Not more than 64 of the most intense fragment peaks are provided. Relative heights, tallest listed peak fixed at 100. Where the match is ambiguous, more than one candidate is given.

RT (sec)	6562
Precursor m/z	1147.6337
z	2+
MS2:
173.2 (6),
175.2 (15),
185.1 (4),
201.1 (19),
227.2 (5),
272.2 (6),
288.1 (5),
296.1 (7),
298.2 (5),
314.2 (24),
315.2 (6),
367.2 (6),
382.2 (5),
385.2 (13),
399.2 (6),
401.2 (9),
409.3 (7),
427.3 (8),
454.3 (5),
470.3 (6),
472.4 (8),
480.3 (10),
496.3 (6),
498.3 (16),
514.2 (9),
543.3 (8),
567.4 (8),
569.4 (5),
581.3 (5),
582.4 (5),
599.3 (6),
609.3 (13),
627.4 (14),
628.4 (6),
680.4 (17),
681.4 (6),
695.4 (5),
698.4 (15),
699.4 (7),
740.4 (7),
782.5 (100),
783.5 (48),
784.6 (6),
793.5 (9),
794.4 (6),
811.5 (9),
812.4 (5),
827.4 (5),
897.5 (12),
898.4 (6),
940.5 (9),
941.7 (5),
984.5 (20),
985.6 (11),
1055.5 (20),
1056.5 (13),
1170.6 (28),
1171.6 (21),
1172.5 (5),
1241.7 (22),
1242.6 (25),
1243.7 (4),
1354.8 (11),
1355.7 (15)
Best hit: TVLLAEALELADASDPAAAALLR
Confidence in the match: firm, 99%
Mods: none; Calculated mass: 2293.2529 Da; Precursor error: -0.0 ppm; Bond coverage: 19 of 22; Order taken from the database: T1-V2, P16-A18
Matched peaks: 175.2 is y1 +R | 288.1 is y2 +L | 401.2 is y3 +L | 472.4 is y4 +A | 543.3 is y5 +A | 782.5 is y8 +PAA | 897.5 is y9 +D | 984.5 is y10 +S | 1055.5 is y11 +A | 1170.6 is y12 +D | 1241.7 is y13 +A | 1354.8 is y14 +L | 201.1 is b2 +TV | 314.2 is b3 +L | 427.3 is b4 +L | 498.3 is b5 +A | 627.4 is b6 +E | 698.4 is b7 +A | 811.5 is b8 +L | 940.5 is b9 +E | 454.3 is y4-H2O | 296.1 is b3-H2O | 409.3 is b4-H2O | 480.3 is b5-H2O | 609.3 is b6-H2O | 680.4 is b7-H2O | 793.5 is b8-H2O | 173.2 is a2 | 399.2 is a4 | 470.3 is a5 | 599.3 is a6 | 628.4 is b6 13C | 699.4 is b7 13C | 783.5 is y8 13C | 794.4 is b8-H2O 13C | 812.4 is b8 13C | 898.4 is y9 13C | 941.7 is b9 13C | 985.6 is y10 13C | 1056.5 is y11 13C | 1171.6 is y12 13C

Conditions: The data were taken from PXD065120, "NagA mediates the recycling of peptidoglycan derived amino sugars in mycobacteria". Taxonomy: Mycolicibacterium smegmatis. Sample conditions: material: whole cells; medium: Middlebrook 7H9; time: mid-exponential phase (OD600 0.8); genotype: nagA deletion mutant. The peptides result from digestion with trypsin. The mass spectrometer was Orbitrap Fusion. Fragment masses are of low resolution, good to about 0.5 m/z.